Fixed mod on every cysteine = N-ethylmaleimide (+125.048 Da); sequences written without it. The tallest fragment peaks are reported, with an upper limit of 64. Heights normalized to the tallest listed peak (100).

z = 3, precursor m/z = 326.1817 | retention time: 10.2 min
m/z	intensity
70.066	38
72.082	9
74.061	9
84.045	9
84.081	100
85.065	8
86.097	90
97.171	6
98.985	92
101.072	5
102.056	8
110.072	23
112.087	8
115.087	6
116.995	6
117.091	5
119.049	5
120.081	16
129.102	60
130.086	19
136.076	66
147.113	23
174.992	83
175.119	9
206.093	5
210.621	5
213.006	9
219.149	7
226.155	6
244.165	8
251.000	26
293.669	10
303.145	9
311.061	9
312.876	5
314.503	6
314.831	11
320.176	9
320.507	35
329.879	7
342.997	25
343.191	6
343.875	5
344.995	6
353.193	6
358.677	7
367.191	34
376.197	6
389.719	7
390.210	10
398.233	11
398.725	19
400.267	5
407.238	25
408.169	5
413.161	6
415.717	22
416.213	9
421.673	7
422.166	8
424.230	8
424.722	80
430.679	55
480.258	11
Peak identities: {"imm K-NH3": 84.081, "imm Y": 136.076, "y1-H2O": 129.102, "imm P": 70.066, "precursor-NH3^3": 320.507, "b5^2": 367.191, "y6^2": 407.238, "y1": 147.113, "b6^2": 415.717, "y6-NH3^2": 398.725, "y1-NH3": 130.086, "y6-H2O^2": 398.233, "y1^2": 74.061, "b2-NH3": 303.145, "imm E-H2O": 84.045, "imm E": 102.056, "imm R-NH3": 112.087, "y2": 244.165, "b5-NH3^2": 358.677, "y2-H2O": 226.155, "y3": 400.267, "imm Q": 101.072}
Potential peptides:
#1 YRQERPK: high, 99%
Mods: none
Calculated monoisotopic mass: 975.5250 Da
Matched intensity: 42%
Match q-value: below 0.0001
Precursor neutral mass: 975.523 Da

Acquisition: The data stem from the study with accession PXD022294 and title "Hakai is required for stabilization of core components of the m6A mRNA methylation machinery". The sample comes from Drosophila melanogaster. The sample: strain: S2R+; material: cells; genotype: control knockdown (lacZ dsRNA). The protein sample was treated with trypsin for digestion. Mass spectrometer: Q Exactive Plus. Fragmentation method: HCD.